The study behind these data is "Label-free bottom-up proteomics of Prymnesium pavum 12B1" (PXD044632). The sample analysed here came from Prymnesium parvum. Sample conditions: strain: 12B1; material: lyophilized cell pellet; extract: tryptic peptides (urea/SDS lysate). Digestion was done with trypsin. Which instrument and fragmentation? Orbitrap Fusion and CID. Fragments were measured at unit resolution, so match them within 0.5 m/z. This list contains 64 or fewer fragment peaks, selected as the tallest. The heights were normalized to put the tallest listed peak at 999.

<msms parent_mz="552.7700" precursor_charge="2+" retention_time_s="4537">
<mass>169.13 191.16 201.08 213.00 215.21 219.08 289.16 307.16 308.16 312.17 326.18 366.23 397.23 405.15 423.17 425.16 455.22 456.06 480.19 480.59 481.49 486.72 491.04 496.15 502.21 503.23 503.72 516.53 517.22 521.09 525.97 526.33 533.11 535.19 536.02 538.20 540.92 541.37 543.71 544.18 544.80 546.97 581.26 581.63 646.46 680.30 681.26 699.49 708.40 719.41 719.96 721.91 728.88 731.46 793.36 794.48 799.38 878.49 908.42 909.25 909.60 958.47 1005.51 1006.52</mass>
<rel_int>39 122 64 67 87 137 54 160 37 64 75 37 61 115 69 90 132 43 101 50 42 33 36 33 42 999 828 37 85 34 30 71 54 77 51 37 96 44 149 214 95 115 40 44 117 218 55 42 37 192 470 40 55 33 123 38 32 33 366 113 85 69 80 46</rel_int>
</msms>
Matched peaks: 307.16 y2 +C(cam)K, 680.30 y5 +EPF, 793.36 y6 +L, 908.42 y7 +D, 1005.51 y8 +P, 503.23 y8^2+, 312.17 b3 +VPD, 425.16 b4 +L, 958.47 b8, 289.16 y2-18, 169.13 a2, 526.33 a5, 543.71 precursor-18^2+, 681.26 y5 M+1, 794.48 y6 M+1, 909.25 y7 M+1, 1006.52 y8 M+1
Best candidate: VPDLEPFC(cam)K
Confidence in the match: secure, 99%
Mods: carbamidomethylation on C8; Calculated monoisotopic mass: 1103.5321 Da; Share of listed intensity explained: 38%; Backbone bonds with an ion: 6 of 8; Protein's organism: Prymnesium parvum; Measured neutral mass: 1103.525 Da